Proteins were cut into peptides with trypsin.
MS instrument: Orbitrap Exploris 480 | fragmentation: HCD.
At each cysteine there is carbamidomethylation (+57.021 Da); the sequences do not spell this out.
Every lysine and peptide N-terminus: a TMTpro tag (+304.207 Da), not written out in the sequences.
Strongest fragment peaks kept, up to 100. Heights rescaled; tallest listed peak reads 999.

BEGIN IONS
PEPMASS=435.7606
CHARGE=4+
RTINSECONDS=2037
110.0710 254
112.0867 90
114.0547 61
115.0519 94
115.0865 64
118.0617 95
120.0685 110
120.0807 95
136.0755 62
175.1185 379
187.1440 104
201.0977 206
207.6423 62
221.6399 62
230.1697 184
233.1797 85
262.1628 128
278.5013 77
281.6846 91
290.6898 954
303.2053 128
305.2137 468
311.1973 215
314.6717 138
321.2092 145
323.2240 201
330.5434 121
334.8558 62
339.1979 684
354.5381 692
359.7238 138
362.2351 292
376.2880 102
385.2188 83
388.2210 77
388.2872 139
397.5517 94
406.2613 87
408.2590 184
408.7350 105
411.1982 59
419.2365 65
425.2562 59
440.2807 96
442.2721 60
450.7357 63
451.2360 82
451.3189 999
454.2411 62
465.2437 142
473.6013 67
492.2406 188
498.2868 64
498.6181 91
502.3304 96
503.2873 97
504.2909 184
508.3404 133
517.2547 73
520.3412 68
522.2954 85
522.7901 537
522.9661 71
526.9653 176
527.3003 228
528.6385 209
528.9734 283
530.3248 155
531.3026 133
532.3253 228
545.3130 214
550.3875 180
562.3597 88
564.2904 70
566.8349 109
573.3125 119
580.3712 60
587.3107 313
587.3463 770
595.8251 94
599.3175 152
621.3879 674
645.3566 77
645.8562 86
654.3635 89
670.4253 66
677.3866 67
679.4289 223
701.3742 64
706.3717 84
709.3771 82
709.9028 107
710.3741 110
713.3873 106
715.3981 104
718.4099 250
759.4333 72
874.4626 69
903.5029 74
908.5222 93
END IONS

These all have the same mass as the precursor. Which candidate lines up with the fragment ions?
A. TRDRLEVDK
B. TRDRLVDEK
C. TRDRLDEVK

C: TRDRLDEVK.

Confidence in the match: confident, 99%
Annotation:
451.3189  y1 +K
550.3875  y2 +V
679.4289  y3 +E
532.3253  y6 2+ +RLD
406.2613  b1 +T
562.3597  b2 +R
281.6846  b2 2+
677.3866  b3 +D
339.1979  b3 2+
278.5013  b4 3+ +R
531.3026  b6 2+ +LD
354.5381  b6 3+
595.8251  b7 2+ +E
397.5517  b7 3+
645.3566  b8 2+ +V
408.7350  b4-NH3 2+
522.2954  b6-H2O 2+
522.7901  b6-NH3 2+
587.3107  b7-NH3 2+
385.2188  int DRL
112.0867  immonium R-NH3
305.2137  tag ion
645.8562  b8 2+ isotope